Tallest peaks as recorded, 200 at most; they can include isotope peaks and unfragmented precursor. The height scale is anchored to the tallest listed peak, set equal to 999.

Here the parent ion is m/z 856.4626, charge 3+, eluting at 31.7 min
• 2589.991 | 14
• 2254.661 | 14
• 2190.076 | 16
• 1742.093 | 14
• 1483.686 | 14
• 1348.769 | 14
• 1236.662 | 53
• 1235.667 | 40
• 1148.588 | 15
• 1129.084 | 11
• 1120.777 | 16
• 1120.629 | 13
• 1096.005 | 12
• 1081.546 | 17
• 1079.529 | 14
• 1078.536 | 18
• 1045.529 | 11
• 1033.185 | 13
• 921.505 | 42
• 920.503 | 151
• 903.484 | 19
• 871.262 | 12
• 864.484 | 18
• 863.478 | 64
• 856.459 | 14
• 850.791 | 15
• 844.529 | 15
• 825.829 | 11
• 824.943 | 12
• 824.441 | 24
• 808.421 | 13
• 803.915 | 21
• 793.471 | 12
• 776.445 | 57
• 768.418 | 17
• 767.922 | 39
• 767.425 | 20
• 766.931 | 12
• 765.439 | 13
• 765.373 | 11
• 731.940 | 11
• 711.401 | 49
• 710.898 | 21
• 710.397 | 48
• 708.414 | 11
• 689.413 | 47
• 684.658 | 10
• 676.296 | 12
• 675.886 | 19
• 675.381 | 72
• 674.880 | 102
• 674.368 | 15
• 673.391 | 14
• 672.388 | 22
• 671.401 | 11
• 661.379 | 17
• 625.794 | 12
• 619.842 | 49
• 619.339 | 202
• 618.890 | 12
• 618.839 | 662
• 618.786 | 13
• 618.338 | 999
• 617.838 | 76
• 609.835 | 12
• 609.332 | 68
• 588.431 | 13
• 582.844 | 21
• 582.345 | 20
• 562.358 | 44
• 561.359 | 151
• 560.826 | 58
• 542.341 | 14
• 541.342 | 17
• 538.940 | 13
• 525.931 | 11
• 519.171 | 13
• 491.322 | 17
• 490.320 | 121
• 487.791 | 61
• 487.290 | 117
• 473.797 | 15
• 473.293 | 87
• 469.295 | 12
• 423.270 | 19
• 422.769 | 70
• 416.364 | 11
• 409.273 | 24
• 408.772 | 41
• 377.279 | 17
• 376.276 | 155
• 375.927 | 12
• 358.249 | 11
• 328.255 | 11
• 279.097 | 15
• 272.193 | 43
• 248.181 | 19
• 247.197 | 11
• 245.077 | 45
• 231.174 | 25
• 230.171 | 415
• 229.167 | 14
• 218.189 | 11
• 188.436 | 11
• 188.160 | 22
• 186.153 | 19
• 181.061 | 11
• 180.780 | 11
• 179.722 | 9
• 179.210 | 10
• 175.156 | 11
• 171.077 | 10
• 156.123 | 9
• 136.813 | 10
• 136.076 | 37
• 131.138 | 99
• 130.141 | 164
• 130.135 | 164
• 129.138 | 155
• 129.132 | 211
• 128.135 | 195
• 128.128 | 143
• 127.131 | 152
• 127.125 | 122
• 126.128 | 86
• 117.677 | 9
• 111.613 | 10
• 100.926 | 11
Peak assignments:
mz,ion
376.276,y1 +K(tmt)
490.320,y2 +N
561.359,y3 +A
689.413,y4 +Q
776.445,y5 +S
863.478,y6 +S
920.503,y7 +G
1148.588,y9 +NN
358.249,b2^2+ +(tmt)-K(tmt)Q
844.529,b3 +E
422.769,b3^2+
487.290,b4^2+ +E
1120.629,b5 +F
560.826,b5^2+
1235.667,b6 +D
618.338,b6^2+
674.880,b7^2+ +I
710.397,b8^2+ +A
767.425,b9^2+ +N
824.441,b10^2+ +N
473.293,y2-NH3
671.401,y4-H2O
672.388,y4-NH3
903.484,y7-NH3
609.332,b6-H2O^2+
850.791,parent-NH3^3+
856.459,parent^3+
230.171,tag ion
126.128,reporter ion
127.125,reporter ion
127.131,reporter ion
128.128,reporter ion
128.135,reporter ion
129.132,reporter ion
129.138,reporter ion
130.135,reporter ion
130.141,reporter ion
131.138,reporter ion
231.174,tag ion 13C
377.279,y1 13C
423.270,b3^2+ 13C
487.791,b4^2+ 13C
491.322,y2 13C
562.358,y3 13C
609.835,b6-H2O^2+ 13C
618.839,b6^2+ 13C
619.339,b6^2+ 13C2
619.842,b6^2+ 13C3
673.391,y4-NH3 13C
675.381,b7^2+ 13C
675.886,b7^2+ 13C2
710.898,b8^2+ 13C
824.943,b10^2+ 13C
864.484,y6 13C
921.505,y7 13C
1236.662,b6 13C
Call: (tmt)-K(tmt)QEEFDIANNGSSQANK(tmt)
Assignment confidence: 99%
Alternative assignments: nothing close
Mods: a TMT 6/10/11-plex tag on the N-terminus, a TMT 6/10/11-plex tag on K1 and a TMT 6/10/11-plex tag on K17
Chemical formula: C101[13C]12H182N27[15N]3O37
Calculated mass: 2566.3596 Da
Precursor error: +2.5 ppm
Explained intensity: 83%
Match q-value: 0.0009
Precursor neutral mass: 2566.366 Da

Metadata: The biological material was derived from Mus musculus. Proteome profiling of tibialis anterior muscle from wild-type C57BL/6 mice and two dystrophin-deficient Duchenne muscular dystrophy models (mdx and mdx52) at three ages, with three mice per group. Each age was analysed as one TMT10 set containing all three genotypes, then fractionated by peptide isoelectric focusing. The sample: strain: C57BL/6 background; material: tibialis anterior muscle; health: mixed: healthy and Duchenne muscular dystrophy models; time: 16 weeks of age; multiplexed genotypes: wild type, mdx, mdx52 (3 mice each); fraction: IEF fraction 65. Proteins were cut into peptides with trypsin. Run on Q Exactive, fragmented with HCD.